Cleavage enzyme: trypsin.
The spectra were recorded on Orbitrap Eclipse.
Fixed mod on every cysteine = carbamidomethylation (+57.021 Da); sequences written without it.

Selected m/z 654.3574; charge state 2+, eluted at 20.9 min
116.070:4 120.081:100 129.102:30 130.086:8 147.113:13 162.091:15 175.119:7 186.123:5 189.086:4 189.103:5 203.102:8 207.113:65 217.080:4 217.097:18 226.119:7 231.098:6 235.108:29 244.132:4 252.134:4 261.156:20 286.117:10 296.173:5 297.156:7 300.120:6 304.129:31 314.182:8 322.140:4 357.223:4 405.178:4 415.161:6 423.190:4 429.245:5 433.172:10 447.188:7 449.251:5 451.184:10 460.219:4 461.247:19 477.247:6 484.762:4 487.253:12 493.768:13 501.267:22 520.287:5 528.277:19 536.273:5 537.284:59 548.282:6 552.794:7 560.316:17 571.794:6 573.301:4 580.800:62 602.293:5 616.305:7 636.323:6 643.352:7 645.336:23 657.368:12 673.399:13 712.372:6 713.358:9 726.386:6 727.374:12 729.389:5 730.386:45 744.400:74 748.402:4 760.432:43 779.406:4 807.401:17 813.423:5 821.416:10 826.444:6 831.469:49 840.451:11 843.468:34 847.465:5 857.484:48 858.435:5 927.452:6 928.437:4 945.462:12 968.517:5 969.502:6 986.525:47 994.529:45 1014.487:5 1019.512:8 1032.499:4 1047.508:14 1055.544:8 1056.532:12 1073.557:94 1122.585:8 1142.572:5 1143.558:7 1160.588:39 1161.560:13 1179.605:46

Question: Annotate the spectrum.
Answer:
y1 +R: 175.119
y4 +GTQ: 461.247
y5 +V: 560.316
y6 +L: 673.399
y7 +S: 760.432
y8 +A: 831.469
y9 +Y: 994.529
y10 +Q: 1122.585
y11 +G: 1179.605
b2 +KG: 186.123
b3 +Q: 314.182
b4 +Y: 477.247
b5 +A: 548.282
b7 +SL: 748.402
b8 +V: 847.465
y10-H2O++: 552.794
b3-H2O: 296.173
b3-NH3: 297.156
b4-NH3: 460.219
b7-H2O: 730.386
a4: 449.251
a5: 520.287
int YAS-H2O: 304.129
int YAS: 322.140

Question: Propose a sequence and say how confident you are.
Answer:
#1 KGQYASLVGTQR - 0.99

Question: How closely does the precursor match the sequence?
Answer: Computed m/z 654.3570, giving +0.7 ppm error.

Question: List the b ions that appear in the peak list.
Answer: b2, b3, b4, b5, b7 and b8.